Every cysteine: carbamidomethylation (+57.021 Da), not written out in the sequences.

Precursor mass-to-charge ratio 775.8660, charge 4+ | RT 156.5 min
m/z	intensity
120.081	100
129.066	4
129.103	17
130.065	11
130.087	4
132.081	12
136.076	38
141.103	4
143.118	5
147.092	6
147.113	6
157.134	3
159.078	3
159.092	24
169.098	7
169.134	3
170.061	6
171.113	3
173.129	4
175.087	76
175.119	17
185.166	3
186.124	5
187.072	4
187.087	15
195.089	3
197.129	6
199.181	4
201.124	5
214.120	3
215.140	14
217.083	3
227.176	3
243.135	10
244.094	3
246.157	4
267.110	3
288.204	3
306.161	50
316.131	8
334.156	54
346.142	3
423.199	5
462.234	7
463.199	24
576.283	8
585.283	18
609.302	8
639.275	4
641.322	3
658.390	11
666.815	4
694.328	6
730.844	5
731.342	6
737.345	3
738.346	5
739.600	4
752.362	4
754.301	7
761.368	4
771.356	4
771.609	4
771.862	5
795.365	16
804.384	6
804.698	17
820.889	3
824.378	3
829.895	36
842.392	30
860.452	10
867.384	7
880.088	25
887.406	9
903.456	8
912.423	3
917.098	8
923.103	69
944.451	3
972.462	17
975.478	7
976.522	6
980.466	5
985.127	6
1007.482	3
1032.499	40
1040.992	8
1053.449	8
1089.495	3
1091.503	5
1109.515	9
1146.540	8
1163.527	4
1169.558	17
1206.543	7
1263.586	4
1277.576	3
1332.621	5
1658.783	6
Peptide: FWEIISDEHGIDPTGAYHGDSDLQLER
Confidence in the match: 0.99
Competing matches: none found
Modifications: none
Formula: C137H198N36O47
Theoretical neutral mass: 3099.4210 Da
Matched intensity: 68%
Bonds covered: 18 of 26
Residues whose order the peaks leave open: S6-D7, G10-I11, P13-T14, G15-A16, S21-D22, L23-E26
Assignments:
- 120.081: F immonium
- 129.066: int. GA
- 136.076: Y immonium
- 143.118: int. GI-CO
- 159.078: int. TG
- 159.092: W immonium
- 171.113: int. GI
- 173.129: int. IS-CO
- 175.119: y1
- 195.089: int. HG
- 199.181: int. II-CO
- 201.124: int. IS
- 215.140: int. EI-CO
- 227.176: int. II
- 243.135: int. EI
- 267.110: int. EH
- 306.161: a2
- 316.131: int. WE
- 334.156: b2
- 423.199: int. HGID
- 463.199: b3
- 576.283: b4
- 585.283: y10++
- 658.390: y5
- 666.815: y11++
- 694.328: y19+++
- 730.844: y13++
- 731.342: y13++ isotope
- 737.345: y20+++
- 771.356: prec-H2O++++
- 771.609: prec-NH3++++
- 771.862: prec-NH3++++ isotope
- 804.698: y22+++
- 820.889: b14++
- 829.895: y15++
- 842.392: y23+++
- 860.452: y7
- 880.088: y24+++
- 887.406: y16++
- 923.103: y25+++
- 972.462: y18++
- 975.478: y8
- 985.127: y26+++
- 1032.499: y9
- 1040.992: y19++
- 1169.558: y10
- 1206.543: y22++
- 1332.621: y11
- 1658.783: y15

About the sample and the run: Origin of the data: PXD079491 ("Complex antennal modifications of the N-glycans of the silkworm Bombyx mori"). Taxon: Bombyx mori. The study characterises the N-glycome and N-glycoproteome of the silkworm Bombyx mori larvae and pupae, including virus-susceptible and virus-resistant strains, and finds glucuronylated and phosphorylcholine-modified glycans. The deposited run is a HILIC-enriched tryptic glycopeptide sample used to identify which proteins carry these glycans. Protein digestion was performed with trypsin. Data were collected with HCD fragmentation on Q Exactive HF.